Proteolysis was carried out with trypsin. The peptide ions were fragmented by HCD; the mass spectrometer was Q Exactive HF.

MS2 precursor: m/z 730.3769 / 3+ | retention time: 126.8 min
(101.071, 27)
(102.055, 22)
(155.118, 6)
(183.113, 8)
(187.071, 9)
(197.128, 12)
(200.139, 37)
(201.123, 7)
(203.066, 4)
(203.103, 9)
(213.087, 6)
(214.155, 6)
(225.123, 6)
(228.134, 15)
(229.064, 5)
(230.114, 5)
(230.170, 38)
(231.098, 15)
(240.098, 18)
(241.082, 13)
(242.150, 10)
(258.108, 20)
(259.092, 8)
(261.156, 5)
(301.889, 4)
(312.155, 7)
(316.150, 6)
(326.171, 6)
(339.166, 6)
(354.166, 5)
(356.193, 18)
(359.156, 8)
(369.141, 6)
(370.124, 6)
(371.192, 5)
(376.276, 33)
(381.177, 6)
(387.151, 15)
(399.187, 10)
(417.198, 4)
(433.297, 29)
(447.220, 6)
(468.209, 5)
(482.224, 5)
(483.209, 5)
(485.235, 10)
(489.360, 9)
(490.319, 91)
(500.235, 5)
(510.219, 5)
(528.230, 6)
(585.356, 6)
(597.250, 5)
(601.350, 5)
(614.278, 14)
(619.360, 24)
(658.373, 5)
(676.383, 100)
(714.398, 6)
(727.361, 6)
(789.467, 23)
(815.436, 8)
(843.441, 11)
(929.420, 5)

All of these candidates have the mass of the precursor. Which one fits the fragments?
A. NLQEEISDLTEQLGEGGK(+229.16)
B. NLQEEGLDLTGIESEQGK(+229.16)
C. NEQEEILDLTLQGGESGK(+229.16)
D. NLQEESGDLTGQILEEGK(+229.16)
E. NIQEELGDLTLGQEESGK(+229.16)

Best fit: A

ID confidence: almost certain
Ion assignments: 676.383 y5, 490.319 y3, 230.170 cleaved tag, 200.139 a2, 376.276 y1, 433.297 y2, 101.071 imm Q, 619.360 y4, 789.467 y6, 102.055 imm E, 258.108 int. QE, 240.098 int. QE-H2O, 356.193 b3, 228.134 b2, 231.098 int. TE, 387.151 int. QEE, 614.278 b5, 241.082 int. EE-H2O, 485.235 b4, 242.150 int. LQ, 187.071 int. GE, 203.103 int. TE-CO, 259.092 int. EE, 183.113 int. IS-H2O, 359.156 int. TEQ, 201.123 int. IS, 727.361 b6, 316.150 int. ISD, 214.155 int. LQ-CO, 213.087 int. TE-H2O, 369.141 int. QEE-H2O, 339.166 b3-NH3, 500.235 int. LQEE, 597.250 b5-NH3, 371.192 int. LQE, 929.420 b8, 658.373 y5-H2O, 601.350 y4-H2O, 230.114 int. QE-CO, 468.209 b4-NH3, 203.066 int. SD, 417.198 int. SDLT